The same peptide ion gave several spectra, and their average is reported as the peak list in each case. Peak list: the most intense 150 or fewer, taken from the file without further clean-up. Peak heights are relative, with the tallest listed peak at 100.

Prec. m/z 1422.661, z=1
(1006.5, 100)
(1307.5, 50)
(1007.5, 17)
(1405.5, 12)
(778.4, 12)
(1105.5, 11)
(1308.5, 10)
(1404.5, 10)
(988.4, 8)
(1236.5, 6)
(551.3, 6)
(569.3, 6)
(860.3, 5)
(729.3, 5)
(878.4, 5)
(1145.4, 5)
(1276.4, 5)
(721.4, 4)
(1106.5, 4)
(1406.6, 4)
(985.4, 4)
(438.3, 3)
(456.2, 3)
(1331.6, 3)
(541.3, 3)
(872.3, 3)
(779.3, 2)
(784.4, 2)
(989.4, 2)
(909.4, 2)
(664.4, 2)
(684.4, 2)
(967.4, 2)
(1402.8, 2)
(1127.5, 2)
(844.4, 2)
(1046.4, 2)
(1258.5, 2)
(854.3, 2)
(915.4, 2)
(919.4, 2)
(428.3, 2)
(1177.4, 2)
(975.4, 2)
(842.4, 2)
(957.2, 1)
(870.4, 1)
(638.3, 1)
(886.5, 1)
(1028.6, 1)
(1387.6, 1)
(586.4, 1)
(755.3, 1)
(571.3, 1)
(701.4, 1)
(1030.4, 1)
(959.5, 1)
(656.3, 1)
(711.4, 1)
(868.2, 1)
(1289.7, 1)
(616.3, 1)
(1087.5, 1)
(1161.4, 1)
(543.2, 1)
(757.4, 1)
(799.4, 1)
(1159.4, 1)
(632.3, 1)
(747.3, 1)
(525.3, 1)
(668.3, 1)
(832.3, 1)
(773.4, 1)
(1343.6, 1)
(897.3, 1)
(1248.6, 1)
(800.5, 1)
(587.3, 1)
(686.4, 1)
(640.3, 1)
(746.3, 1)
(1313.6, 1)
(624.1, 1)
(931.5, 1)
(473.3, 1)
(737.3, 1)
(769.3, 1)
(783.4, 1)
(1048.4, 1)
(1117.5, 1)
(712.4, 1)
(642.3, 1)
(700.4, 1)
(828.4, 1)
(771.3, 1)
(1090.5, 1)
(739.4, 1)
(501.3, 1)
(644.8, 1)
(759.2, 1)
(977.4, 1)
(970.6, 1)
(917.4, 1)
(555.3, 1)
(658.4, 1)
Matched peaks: 721.4 (y6), 778.4 (y7), 779.3 (y7 13C), 909.4 (y8), 967.4 (b10-18), 988.4 (y9-18), 989.4 (y9-18 13C), 1006.5 (y9), 1007.5 (y9 13C), 1105.5 (y10), 1106.5 (y10 13C), 1236.5 (y11), 1307.5 (y12), 1308.5 (y12 13C), 1404.5 (p-18), 1405.5 (p-17)
Top hit: DAMVPMGGLLC[Carbamidomethyl]MK
Reliability: very high, 99%
Next best: none close
PTMs: carbamidomethylation on C11 | Calculated mass: 1421.6539 Da | Intensity explained: 62% | Backbone bonds with an ion: 7 of 12 | Organism: Escherichia coli

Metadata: This one is from Escherichia coli. Dissociation method: CID. Fragment masses are of low resolution, good to about 0.5 m/z.